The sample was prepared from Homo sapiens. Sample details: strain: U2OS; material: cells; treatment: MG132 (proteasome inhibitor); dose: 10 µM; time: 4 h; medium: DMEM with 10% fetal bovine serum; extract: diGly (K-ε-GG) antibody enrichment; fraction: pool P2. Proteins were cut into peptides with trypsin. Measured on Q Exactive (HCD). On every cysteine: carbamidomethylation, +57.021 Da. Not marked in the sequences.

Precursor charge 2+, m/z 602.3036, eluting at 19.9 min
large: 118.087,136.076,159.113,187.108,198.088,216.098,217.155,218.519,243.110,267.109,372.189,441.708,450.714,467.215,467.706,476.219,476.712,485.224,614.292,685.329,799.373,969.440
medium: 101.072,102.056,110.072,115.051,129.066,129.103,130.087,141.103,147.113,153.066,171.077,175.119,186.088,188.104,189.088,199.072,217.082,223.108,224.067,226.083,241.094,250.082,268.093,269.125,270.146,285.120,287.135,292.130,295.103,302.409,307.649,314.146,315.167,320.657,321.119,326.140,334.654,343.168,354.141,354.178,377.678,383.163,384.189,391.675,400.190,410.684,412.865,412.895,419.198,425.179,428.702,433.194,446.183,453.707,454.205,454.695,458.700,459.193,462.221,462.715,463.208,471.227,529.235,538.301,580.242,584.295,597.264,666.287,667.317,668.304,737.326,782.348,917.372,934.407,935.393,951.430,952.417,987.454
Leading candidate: K(gg)ENQANTSVV
Confidence in the match: 99%
Mods: a diglycine remnant of ubiquitin on K1 | Matched intensity: 37% | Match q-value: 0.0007 | From protein: Ferroportin (SLC40A1, Q9NP59) | Protein positions: 562-571 | Taxon: Homo sapiens | Observed mass: 1202.593 Da
Peak assignments: 101.07 [immonium Q], 102.06 [immonium E], 118.09 [y1], 217.16 [y2], 269.13 [internal ANT-H2O], 287.14 [internal ANT], 314.15 [internal NQA], 334.65 [b5-NH3++], 343.17 [b5++], 354.18 [b2-H2O], 372.19 [b2], 391.68 [b6-NH3++], 400.19 [b6++], 441.71 [b7-H2O++], 450.71 [b7++], 485.22 [b8-H2O++], 597.26 [b4-NH3], 614.29 [b4], 667.32 [b5-H2O], 668.30 [b5-NH3], 685.33 [b5], 782.35 [b6-NH3], 799.37 [b6], 969.44 [b8-H2O], 987.45 [b8]